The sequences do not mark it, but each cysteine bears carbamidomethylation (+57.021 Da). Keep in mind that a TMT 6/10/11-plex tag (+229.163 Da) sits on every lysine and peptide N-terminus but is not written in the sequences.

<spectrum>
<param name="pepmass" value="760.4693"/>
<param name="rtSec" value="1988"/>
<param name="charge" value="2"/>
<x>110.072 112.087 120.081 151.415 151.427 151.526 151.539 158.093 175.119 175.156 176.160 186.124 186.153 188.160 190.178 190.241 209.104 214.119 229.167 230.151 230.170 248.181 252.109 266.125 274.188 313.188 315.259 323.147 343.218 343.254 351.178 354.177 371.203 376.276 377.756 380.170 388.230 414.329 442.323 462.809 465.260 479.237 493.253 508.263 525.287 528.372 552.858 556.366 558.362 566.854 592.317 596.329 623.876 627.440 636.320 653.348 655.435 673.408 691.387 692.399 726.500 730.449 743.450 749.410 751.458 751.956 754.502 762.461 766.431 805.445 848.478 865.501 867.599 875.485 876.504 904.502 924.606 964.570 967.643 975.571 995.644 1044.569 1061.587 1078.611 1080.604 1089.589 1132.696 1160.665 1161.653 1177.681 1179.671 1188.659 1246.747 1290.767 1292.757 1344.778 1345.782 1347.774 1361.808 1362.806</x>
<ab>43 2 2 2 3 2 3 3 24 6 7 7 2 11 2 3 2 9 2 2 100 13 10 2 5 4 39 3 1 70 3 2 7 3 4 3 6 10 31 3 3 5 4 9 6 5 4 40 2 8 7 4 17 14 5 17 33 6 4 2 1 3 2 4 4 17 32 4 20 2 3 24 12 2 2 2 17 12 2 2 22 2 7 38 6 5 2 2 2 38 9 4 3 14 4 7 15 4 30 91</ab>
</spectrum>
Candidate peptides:
* LVNVVLGAHNVR | high
PTMs: only the fixed ones
Elemental formula: C65[13C]4H119N20[15N]O17
Mass error: +2.8 ppm
Matched intensity: 71%
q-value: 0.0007
Protein's organism: Homo sapiens
Neutral mass: 1518.924 Da
Residues the ladder does not order: none
Ions assigned:
ion	m/z
Imm-H	110.072
Imm-R-NH3	112.087
y1-NH3	158.093
y1	175.119
int VN-CO	186.124
int AH	209.104
int VN	214.119
whole tag	230.170
int HN	252.109
int GAH	266.125
y2	274.188
int VNV	313.188
a1	315.259
int AHN	323.147
b1	343.254
int HNV	351.178
y3-NH3	371.203
int GAHN	380.170
y3	388.230
a2	414.329
b2	442.323
y4-NH3	508.263
y4	525.287
a3	528.372
b3	556.366
b9 2+	566.854
y5	596.329
b10 2+	623.876
a4	627.440
y6-NH3	636.320
y6	653.348
b4	655.435
b11 2+	673.408
y7-NH3	749.410
prec-H2O 2+	751.458
prec-NH3 2+	751.956
b5	754.502
y7	766.431
y8-NH3	848.478
y8	865.501
b7	924.606
y9	964.570
b8	995.644
y10-NH3	1061.587
y10	1078.611
b9	1132.696
y11	1177.681
b10	1246.747

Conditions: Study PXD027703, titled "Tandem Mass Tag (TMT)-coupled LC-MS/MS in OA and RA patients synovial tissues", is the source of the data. The biological source of the sample is Homo sapiens. Digested with trypsin. Recorded with HCD fragmentation (instrument: Q Exactive).